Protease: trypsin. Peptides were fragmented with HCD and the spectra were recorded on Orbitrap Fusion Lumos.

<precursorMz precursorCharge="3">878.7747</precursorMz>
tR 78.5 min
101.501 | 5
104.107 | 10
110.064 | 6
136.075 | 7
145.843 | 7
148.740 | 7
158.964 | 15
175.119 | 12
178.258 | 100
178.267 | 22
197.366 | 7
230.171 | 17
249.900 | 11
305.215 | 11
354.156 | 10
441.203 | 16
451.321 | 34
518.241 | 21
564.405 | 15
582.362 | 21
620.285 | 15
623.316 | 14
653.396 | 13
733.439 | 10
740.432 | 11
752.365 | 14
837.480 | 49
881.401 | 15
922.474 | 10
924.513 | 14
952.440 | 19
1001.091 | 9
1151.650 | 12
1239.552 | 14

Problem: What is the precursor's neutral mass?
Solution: 2633.302 Da, the result of (m/z minus 1.00728) times 3.

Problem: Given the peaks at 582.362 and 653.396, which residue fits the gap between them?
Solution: The gap equals 71.034 and corresponds to alanine (A), which has a residue mass of 71.037.

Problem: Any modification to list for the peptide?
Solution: Yes, as follows: a TMTpro tag on the N-terminus, carbamidomethylation on C1 and a TMTpro tag on K19.

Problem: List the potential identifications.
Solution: [+304.2071]-C[+57.0215]SAEEATEGLMNLSPSAMK[+304.2071]
Conf.: 99%

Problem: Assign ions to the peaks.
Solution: 451.321 -> y1, 582.362 -> y2, 653.396 -> y3, 740.432 -> y4, 837.480 -> y5, 924.513 -> y6, 1151.650 -> y8, 623.316 -> b3, 752.365 -> b4, 881.401 -> b5, 952.440 -> b6, 1239.552 -> b9, 305.215 -> cleaved tag

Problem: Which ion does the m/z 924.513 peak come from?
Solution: m/z 924.513 = y6; the last 6 residues (SPSAMK), charge 1+.

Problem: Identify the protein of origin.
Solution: Phosphorylase b kinase regulatory subunit alpha, skeletal muscle isoform (Phka1, P18826), residues 938 to 956.

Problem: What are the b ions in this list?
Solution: b3, b4, b5, b6 and b9.